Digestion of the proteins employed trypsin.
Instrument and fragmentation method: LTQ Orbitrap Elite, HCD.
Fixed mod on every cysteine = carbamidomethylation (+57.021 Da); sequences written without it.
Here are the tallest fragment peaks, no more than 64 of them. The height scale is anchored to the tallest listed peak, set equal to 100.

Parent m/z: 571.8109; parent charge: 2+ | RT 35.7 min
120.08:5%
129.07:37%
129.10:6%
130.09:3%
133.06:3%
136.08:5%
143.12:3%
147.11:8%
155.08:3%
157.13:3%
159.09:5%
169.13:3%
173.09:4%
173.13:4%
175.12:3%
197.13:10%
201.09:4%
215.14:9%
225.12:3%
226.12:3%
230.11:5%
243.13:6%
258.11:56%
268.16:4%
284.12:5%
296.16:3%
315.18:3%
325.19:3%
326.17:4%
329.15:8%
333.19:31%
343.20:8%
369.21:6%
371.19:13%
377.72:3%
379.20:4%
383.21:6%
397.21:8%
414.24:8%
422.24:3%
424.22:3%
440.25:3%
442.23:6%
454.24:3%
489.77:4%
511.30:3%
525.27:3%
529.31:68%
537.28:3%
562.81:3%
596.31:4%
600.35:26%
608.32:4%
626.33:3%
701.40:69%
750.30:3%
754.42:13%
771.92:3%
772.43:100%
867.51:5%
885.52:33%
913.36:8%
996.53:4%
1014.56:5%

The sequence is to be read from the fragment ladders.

Precursor: m/z 571.8109; charge: 2+; neutral mass: 1141.607 Da.

y series read C-terminus first; origin at water plus a proton (19.018):
y1 147.11: +128.09 = K
y2 333.19: +186.08 = W
y4 529.31: +196.12 = a gap that fits P + V (order open)
y5 600.35: +71.04 = A
y6 701.40: +101.05 = T
y7 772.43: +71.03 = A
y8 885.52: +113.09 = L/I
y9 1014.56: +129.04 = E
Taking the last y ion from MH+ leaves 128.05 = a gap that fits Q, or A + G (order open)

b series, reading in from the N-terminus, initial value a proton (1.007):
b(n) 129.07: +128.06 = a gap that fits Q, or A + G (order open)
b(n) 258.11: +129.04 = E
b(n) 371.19: +113.08 = L/I
b(n) 442.23: +71.04 = A

From these steps alone: {128.06}ELATA{196.12}WK. Mass does not tell L from I, so L stands for either.

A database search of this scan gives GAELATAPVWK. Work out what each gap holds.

128.06: GA, 128.059 by calculation
196.12: PV, 196.121 by calculation
Peptide mass: 1141.613 Da (calculated).

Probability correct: 99%
Ion assignments:
  129.07 b2
  129.10 y1-H2O
  130.09 y1-NH3
  147.11 y1
  155.08 int. AT-H2O
  159.09 immonium W
  169.13 int. PV-CO
  173.09 int. AT
  197.13 int. PV
  201.09 int. AE
  215.14 int. EL-CO
  225.12 int. EL-H2O
  230.11 a3
  243.13 int. EL
  258.11 b3
  268.16 int. APV
  333.19 y2
  343.20 a4
  369.21 int. TAPV
  371.19 b4
  377.72 y7-H2O²⁺
  383.21 int. PVW
  414.24 a5
  424.22 b5-H2O
  442.23 b5
  454.24 int. APVW
  511.30 y4-H2O
  525.27 b6-H2O
  529.31 y4
  562.81 parent-H2O²⁺
  596.31 b7-H2O
  600.35 y5
  701.40 y6
  754.42 y7-H2O
  772.43 y7
  867.51 y8-H2O
  885.52 y8
  1014.56 y9